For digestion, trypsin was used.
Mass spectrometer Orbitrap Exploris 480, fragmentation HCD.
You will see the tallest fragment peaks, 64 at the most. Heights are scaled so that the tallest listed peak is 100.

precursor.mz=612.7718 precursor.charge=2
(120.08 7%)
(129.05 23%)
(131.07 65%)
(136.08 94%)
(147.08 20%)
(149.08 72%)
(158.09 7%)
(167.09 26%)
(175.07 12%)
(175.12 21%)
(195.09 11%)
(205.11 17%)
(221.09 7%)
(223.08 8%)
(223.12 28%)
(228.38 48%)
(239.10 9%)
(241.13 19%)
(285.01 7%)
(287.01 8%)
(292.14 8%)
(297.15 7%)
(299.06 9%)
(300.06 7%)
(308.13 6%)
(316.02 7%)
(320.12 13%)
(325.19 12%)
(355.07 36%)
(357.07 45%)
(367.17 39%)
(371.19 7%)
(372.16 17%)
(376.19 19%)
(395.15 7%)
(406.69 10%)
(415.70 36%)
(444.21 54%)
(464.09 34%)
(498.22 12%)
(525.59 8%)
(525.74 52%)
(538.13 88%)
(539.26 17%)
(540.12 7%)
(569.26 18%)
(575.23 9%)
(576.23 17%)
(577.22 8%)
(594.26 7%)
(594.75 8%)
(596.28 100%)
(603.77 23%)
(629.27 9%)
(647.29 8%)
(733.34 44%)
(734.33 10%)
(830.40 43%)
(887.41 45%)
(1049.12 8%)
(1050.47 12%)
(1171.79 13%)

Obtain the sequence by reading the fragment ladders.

Converting the precursor at m/z 612.7718 (2+) to neutral mass gives 1223.529 Da.

y ions: C-terminus first, starting mass water plus a proton (19.018):
y1 175.12: +156.10 = R
y 376.19: +201.07 = tentatively N + S, order unknown
y 539.26: +163.07 = Y
y 596.28: +57.02 = G
y 733.34: +137.06 = H
y 830.40: +97.06 = P
y 887.41: +57.01 = G
y 1050.47: +163.06 = Y
From the end of the y ladder to the whole peptide (MH+): 174.07 = possibly S + S

b ions read from the N-terminal end; the starting point is a proton (1.007):
b2 175.07: +174.06 = tentatively A + C, or S + S, order unknown
b4 395.15: +220.08 = tentatively G + Y, order unknown
b6 629.27: +234.12 = tentatively A + Y, or F + S, or H + P, order unknown

Sequence with mass gaps: <174.06>YGPHGY<201.07>R.

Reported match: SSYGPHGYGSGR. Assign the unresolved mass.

174.06 Da is SS, whose residues add up to 174.064.
201.07 Da is GSG, whose residues add up to 201.075.
The peptide's calculated mass is 1223.532 Da.

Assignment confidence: high
Peaks accounted for: y1 175.12, y4 376.19, y5 539.26, y6 596.28, y7 733.34, y7^2+ 367.17, y8 830.40, y8^2+ 415.70, y9 887.41, y9^2+ 444.21, y10 1050.47, y10^2+ 525.74, y11^2+ 569.26, b2 175.07, b4 395.15, b6 629.27, y1-NH3 158.09, y8-H2O^2+ 406.69, b3-H2O 320.12, a2 147.08, parent-H2O^2+ 603.77, HG-CO internal 167.09, HG internal 195.09, GPH internal 292.14, SYG internal 308.13, imm Y 136.08